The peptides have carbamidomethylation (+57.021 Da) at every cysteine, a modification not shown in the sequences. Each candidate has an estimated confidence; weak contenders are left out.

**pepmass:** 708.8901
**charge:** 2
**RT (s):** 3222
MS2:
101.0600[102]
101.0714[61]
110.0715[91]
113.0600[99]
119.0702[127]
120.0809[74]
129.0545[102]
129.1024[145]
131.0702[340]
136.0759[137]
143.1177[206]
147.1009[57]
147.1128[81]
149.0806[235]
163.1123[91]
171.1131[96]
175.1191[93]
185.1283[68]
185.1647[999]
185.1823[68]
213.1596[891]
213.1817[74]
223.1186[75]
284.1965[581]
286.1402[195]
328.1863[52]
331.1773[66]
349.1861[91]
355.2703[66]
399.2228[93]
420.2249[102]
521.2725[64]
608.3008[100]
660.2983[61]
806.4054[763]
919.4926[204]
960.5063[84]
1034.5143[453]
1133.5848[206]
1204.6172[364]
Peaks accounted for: 147.1128 y1, 349.1861 y2, 420.2249 y3, 521.2725 y4, 608.3008 y5, 806.4054 y7, 919.4926 y8, 1034.5143 y9, 1133.5848 y10, 1204.6172 y11, 213.1596 b2, 284.1965 b3, 129.1024 y1-H2O, 331.1773 y2-H2O, 185.1647 a2, 143.1177 int. AV-CO, 171.1131 int. AV, 185.1283 int. LA, 286.1402 int. AVD, 328.1863 int. VDL, 399.2228 int. LAVD, 660.2983 int. PTSTAW(+15.99)
Proposed peptides: {"VLAVDLPTSTAW(+15.99)K": "90%"}
Precursor error: -0.3 ppm; Matched intensity: 75%; Source protein: Stabilin-2 (STAB2, Q8WWQ8); Residues: 1821-1833; Organism: Homo sapiens; Measured neutral mass: 1415.766 Da; Residues the ladder does not order: V1-L2, P7-T8

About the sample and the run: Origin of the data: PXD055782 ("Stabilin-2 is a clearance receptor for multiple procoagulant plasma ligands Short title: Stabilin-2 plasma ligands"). Sample species: Homo sapiens. Experimental condition: material: cultured cells incubated with human plasma; treatment: human plasma and biotin (TurboID proximity labeling); extract: streptavidin pull-down of biotinylated proteins. The protein sample was treated with trypsin for digestion. The instrument was Q Exactive, and the fragmentation method was HCD.